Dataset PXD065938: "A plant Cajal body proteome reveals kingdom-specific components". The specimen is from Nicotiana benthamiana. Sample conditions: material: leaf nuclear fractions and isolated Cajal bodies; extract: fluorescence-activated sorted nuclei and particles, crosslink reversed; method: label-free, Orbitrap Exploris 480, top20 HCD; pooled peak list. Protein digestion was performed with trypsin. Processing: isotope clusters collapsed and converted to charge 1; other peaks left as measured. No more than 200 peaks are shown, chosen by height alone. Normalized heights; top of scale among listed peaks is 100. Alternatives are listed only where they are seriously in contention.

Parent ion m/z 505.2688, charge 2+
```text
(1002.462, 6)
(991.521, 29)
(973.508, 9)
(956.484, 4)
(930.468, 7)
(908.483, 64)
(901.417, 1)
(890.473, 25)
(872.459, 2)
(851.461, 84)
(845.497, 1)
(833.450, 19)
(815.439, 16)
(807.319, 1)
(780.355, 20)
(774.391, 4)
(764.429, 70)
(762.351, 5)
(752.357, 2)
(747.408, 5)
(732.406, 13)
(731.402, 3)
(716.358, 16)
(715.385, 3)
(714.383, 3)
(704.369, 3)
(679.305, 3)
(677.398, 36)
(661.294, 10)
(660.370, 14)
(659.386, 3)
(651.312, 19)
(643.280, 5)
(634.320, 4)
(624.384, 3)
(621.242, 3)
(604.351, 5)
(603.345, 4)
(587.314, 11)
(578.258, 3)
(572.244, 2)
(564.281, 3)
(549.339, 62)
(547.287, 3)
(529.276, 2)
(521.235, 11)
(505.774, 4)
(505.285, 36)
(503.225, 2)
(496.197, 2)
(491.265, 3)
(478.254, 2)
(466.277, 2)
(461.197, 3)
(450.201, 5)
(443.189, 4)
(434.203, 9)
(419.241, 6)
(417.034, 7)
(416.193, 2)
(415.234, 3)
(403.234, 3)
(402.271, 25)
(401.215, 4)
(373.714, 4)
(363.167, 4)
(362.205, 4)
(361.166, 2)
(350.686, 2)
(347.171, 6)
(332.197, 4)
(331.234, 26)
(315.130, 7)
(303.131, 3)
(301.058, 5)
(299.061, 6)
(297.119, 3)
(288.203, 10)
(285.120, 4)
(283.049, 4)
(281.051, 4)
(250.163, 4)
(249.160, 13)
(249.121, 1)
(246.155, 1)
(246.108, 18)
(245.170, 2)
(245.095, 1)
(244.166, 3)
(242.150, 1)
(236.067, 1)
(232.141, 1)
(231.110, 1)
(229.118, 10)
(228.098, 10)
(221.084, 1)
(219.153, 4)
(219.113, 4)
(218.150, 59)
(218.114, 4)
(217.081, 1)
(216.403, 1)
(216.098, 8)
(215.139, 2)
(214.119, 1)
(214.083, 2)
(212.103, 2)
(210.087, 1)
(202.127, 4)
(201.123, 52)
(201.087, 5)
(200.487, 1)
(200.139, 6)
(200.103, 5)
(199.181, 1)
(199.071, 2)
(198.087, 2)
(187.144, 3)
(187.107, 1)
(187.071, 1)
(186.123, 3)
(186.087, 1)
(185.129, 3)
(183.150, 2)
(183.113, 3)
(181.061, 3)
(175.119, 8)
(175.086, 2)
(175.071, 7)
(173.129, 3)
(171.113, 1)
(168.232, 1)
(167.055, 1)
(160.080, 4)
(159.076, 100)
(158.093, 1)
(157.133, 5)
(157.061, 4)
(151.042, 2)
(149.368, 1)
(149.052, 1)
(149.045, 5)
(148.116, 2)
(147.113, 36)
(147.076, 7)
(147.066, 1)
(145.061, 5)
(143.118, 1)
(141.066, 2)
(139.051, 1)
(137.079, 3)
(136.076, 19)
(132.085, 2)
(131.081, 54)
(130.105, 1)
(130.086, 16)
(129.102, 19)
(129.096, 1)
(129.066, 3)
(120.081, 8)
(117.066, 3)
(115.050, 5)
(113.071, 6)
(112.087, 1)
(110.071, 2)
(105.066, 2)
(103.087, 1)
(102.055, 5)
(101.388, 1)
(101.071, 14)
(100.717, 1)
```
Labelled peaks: 147.113 y1 +K; 218.150 y2 +A; 331.234 y3 +I; 402.271 y4 +A; 549.339 y5 +F; 677.398 y6 +Q; 764.429 y7 +S; 851.461 y8 +S; 908.483 y9 +G; 159.076 b2 +TG; 246.108 b3 +S; 461.197 b5 +SQ; 679.305 b7 +FA; 129.102 y1-H2O; 130.086 y1-NH3; 200.139 y2-H2O; 201.123 y2-NH3; 660.370 y6-NH3; 747.408 y7-NH3; 373.714 y7-H2O²⁺; 833.450 y8-H2O; 890.473 y9-H2O; 141.066 b2-H2O; 228.098 b3-H2O; 315.130 b4-H2O; 443.189 b5-H2O; 661.294 b7-H2O; 131.081 a2; 218.114 a3; 651.312 a7; 117.066 int(GS-CO); 145.061 int(GS); 147.076 int(SS-CO); 157.061 int(SS-H2O); 157.133 int(AI-CO); 175.071 int(SS); 185.129 int(AI); 198.087 int(SQ-H2O); 216.098 int(SQ); 219.113 int(FA); 285.120 int(SSQ-H2O); 303.131 int(SSQ); 332.197 int(FAI); 347.171 int(QFA); 363.167 int(SQF); 403.234 int(FAIA); 434.203 int(SQFA); 450.201 int(SSQF); 101.071 immonium Q; 120.081 immonium F; 130.105 y1-H2O M+1; 132.085 a2 M+1; 148.116 y1 M+1; 160.080 b2 M+1; 202.127 y2-NH3 M+1; 219.153 y2 M+1
Shortlist:
1) TGSSQFAIAK (secure)
Chemical formula: C44H72N12O15; Calculated monoisotopic mass: 1008.5240 Da; Intensity explained: 67%; Order taken from the database: none